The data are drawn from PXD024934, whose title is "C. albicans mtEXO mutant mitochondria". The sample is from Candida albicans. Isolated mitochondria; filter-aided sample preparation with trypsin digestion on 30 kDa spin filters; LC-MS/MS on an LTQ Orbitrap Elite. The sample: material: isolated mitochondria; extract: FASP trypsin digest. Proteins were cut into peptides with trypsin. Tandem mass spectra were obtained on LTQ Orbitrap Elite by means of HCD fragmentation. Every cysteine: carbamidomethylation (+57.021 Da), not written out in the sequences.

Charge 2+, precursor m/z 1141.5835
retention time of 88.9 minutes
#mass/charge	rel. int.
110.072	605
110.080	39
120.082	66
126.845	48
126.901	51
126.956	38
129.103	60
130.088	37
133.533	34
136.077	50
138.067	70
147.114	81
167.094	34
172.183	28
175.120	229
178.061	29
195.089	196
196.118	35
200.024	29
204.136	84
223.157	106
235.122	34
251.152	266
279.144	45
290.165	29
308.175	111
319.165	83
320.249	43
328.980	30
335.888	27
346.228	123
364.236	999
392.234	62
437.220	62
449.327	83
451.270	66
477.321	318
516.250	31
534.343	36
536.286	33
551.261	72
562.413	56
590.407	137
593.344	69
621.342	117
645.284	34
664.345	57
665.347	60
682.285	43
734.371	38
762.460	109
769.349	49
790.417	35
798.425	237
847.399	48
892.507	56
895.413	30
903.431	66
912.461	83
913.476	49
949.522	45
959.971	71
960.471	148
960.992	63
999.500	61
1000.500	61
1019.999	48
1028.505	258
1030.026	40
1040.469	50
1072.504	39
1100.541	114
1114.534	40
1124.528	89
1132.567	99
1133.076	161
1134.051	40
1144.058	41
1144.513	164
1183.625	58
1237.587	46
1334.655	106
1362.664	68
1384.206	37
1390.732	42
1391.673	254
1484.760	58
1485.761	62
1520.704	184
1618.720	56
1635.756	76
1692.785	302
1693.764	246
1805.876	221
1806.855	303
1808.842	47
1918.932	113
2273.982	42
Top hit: ILHLLGDEGPHTSNPSYYIR (prob. 99%)
Molecular formula: C103H156N28O31 | Calculated mass: 2281.1491 Da | Protein match: Coatomer subunit gamma (SEC21, A0A1D8PDE3) | Protein's organism: Candida albicans | Neutral mass: 2281.152 Da
Explained peaks:
110.072: Imm-H
136.077: Imm-Y
175.120: y1
223.157: internal LH-CO
235.122: internal PH
251.152: internal LH
346.228: b3-H2O
364.236: b3
449.327: a4
451.270: y3
477.321: b4
562.413: a5
590.407: b5
734.371: b14-NH3++
762.460: b7
798.425: y6
903.431: y16++
912.461: y7
959.971: y17++
960.471: y17++ iso1
999.500: y8
1000.500: y8 iso1
1019.999: y18-NH3++
1028.505: y18++
1100.541: y9
1132.567: p-H2O++
1133.076: p-NH3++
1237.587: y10
1334.655: y11
1391.673: y12
1484.760: b14
1485.761: b14 iso1
1520.704: y13
1618.720: y14-NH3
1635.756: y14
1692.785: y15
1805.876: y16
1918.932: y17